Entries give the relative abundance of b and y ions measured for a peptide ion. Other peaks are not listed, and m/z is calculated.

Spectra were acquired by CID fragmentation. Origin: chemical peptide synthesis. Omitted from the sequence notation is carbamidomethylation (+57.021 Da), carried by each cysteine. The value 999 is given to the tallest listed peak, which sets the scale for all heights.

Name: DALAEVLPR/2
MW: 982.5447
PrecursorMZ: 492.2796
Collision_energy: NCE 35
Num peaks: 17
175.119 50 y1
187.071 140 b2
272.172 829 y2
300.155 460 b3
342.706 20 y6++
371.193 410 b4
385.256 589 y3
399.248 360 y7++
434.766 20 y8++
484.324 290 y4
500.235 180 b5
599.304 539 b6
613.367 759 y5
684.404 999 y6
712.388 749 b7
797.488 130 y7
809.440 30 b8

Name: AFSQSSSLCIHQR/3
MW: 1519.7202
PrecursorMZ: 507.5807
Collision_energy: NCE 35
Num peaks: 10
219.113 134 b2
306.145 30 b3
413.721 45 y6++
440.236 15 y3
457.237 30 y7++
500.753 45 y8++
544.269 149 y9++
608.267 149 b6
651.815 999 y11++
725.349 30 y12++

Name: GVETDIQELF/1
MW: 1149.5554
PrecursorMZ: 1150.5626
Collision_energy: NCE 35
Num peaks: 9
502.214 20 b5
536.271 50 y4
615.298 70 b6
649.356 10 y5
743.357 70 b7
865.430 20 y7
872.400 280 b8
985.484 999 b9
994.473 20 y8

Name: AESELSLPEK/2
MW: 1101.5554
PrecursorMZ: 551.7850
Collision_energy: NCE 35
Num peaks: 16
201.087 275 b2
276.155 12 y2
288.119 75 b3
373.208 737 y3
417.162 100 b4
451.745 137 y8++
486.292 400 y4
516.266 25 y9++
530.246 250 b5
573.324 549 y5
617.278 187 b6
686.408 312 y6
730.362 250 b7
815.451 125 y7
902.483 999 y8
956.457 62 b9

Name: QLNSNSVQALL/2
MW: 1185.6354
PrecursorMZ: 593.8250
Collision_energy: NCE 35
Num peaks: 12
242.150 53 b2
245.186 210 y2
316.223 158 y3
444.282 316 y4
543.350 105 y5
557.268 158 b5
630.382 105 y6
644.300 53 b6
743.368 158 b7
871.427 210 b8
942.464 999 b9
1055.548 158 b10